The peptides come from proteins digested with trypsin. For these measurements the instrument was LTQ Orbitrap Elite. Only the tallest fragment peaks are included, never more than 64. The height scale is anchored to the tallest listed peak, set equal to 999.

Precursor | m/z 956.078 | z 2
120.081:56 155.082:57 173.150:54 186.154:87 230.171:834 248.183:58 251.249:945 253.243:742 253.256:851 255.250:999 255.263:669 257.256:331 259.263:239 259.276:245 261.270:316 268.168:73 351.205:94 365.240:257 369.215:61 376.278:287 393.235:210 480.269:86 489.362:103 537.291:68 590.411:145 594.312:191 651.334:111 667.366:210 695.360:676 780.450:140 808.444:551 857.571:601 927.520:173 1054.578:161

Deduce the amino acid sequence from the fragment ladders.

The precursor is at m/z 956.078, its charge is 2+, and its neutral mass is 1910.141 Da.

The y ladder begins at 19.018 (water plus a proton) and is read from the C-terminus:
y1 376.278: +357.260 = K(+229.16)
y2 489.362: +113.084 = L/I
y3 590.411: +101.049 = T
y ion 857.571: +267.160 = residues not identified by this step
The gap from the last y ion to the whole peptide (MH+) is 1053.58, which corresponds to residues not identified by this step

b series, read from the N-terminus, beginning at a proton (1.007):
b1 393.235: +392.228 = Y with the terminal +229.16
b2 480.269: +87.034 = S
b3 537.291: +57.022 = G
b4 594.312: +57.021 = G
b5 695.360: +101.048 = T
b6 808.444: +113.084 = L/I
b8 1054.578: +246.134 = perhaps F + V (order unknown)

Putting the steps together: [TMT6plex]-YSGGTL{246.134}{267.160}TLK[TMT6plex]. This is not a full sequence. Each L may be isoleucine.

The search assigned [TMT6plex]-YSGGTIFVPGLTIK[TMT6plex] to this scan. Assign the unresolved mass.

FV weighs 246.137, for the gap of 246.134.
PGL weighs 267.158, for the gap of 267.160.
Whole peptide: calculated 1910.128 Da, measured 1910.141.

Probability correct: 99%
What each peak is:
- immonium F, 120.08
- intact tag, 230.17
- int(PGL), 268.17
- a1, 365.24
- int(PGLT), 369.22
- y1, 376.28
- b1, 393.24
- b2, 480.27
- y2, 489.36
- b3, 537.29
- y3, 590.41
- b4, 594.31
- a5, 667.37
- b5, 695.36
- a6, 780.45
- b6, 808.44
- y6, 857.57
- b8, 1054.58